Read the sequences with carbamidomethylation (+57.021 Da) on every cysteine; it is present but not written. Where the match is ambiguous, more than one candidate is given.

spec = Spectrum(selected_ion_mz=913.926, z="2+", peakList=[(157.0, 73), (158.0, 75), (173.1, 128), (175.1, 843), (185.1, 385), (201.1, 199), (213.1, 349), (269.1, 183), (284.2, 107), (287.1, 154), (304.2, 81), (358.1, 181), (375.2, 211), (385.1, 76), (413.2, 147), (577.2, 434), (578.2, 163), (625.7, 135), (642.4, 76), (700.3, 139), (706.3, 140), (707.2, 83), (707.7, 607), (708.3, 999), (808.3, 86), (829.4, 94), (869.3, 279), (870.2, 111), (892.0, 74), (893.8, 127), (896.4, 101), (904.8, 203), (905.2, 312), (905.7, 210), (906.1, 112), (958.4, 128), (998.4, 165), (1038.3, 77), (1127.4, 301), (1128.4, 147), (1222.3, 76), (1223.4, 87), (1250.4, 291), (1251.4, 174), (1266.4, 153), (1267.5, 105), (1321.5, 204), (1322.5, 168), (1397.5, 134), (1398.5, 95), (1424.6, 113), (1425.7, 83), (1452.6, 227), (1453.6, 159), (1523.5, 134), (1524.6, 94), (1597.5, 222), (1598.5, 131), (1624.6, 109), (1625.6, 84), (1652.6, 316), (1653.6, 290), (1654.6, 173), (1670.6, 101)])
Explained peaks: y1 +R (175.1); y2 +E (304.2); y3 +A (375.2); y5 +AM (577.2); y6 +E (706.3); y7 +Y (869.3); y8 +Q(+0.98) (998.4); y9 +E (1127.4); y10++ +R (642.4); y11++ +M (707.7); y13++ +AE (808.3); b2 +VL (213.1); b3 +A (284.2); b4 +E (413.2); b6 +MR (700.3); b7 +E (829.4); b8 +Q(+0.98) (958.4); b10 +YE (1250.4); b10++ (625.7); b11 +A (1321.5); b12 +M (1452.6); b13 +A (1523.5); b14 +E (1652.6); y1-H2O (157.0); y1-NH3 (158.0); y2-NH3 (287.1); y3-NH3 (358.1); y10-NH3 (1266.4); y11-NH3 (1397.5); y13-NH3 (1597.5); a2 (185.1); a4 (385.1); a12 (1424.6); parent-H2O++ (905.2); y5 iso1 (578.2); y6 iso1 (707.2); y7 iso1 (870.2); y9 iso1 (1128.4); b10 iso1 (1251.4); y10-NH3 iso1 (1267.5); b11 iso1 (1322.5); y11-NH3 iso1 (1398.5); b12 iso1 (1453.6); b13 iso1 (1524.6); y13-NH3 iso1 (1598.5); b14 iso1 (1653.6)
Peptide call: VLAEMREQ(+0.98)YEAMAER, high
Mods: deamidation on Q8
Chemical formula: C76H123N21O27S2
Calculated monoisotopic mass: 1825.8339 Da
Matched intensity: 74%
Bond coverage: 13 of 14
Taxon: Homo sapiens
Neutral mass: 1825.837 Da
Residues the ladder does not order: V1-L2

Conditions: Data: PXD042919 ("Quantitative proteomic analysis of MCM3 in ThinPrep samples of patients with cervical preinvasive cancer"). The sample was obtained from Homo sapiens. Sample details: material: cervical cytology cells (ThinPrep liquid-based sample); method: Orbitrap Fusion Lumos, DDA. For digestion, trypsin was used. Fragments were measured at unit resolution, so match them within 0.5 m/z.